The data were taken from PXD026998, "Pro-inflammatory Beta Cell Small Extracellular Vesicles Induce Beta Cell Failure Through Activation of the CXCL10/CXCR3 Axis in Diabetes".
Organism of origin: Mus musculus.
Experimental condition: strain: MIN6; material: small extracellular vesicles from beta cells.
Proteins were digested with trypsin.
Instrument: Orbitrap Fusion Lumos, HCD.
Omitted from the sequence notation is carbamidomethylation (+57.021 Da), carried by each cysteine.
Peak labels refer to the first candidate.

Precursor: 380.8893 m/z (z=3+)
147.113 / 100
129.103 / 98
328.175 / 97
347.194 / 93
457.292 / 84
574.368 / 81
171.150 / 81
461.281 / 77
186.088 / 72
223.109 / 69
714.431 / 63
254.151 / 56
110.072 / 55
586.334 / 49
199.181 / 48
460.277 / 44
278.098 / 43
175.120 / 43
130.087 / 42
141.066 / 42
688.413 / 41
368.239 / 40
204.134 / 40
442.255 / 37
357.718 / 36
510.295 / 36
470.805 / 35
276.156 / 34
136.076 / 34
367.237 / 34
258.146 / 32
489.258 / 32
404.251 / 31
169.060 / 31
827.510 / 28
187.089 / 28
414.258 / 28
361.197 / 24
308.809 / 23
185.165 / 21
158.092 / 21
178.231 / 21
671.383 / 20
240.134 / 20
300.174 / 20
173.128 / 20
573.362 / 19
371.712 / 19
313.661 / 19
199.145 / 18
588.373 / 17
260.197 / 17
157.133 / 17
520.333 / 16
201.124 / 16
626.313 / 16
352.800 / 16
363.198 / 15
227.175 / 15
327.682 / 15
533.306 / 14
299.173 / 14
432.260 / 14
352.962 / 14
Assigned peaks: 147.113 is y1; 204.134 is y2; 404.251 is y4; 588.373 is y6; 328.175 is b4; 129.103 is y1-H2O; 130.087 is y1-NH3; 489.258 is b11-NH3++
Peptide call: RGGGPQAISIGK - 0.90
Calculated mass: 1139.6411 Da; Explained intensity: 19%; Bonds covered: 5 of 11; Order not fixed by the main ion series: R1-G4, P5-Q6, A7-I8, S9-I10
Another precursor seems to contribute: VVLLKEPGKR/3 at m/z 380.25, with 175.120 is y1; 199.145 is b2; 457.292 is y4; 586.334 is y5; 714.431 is y6; 827.510 is y7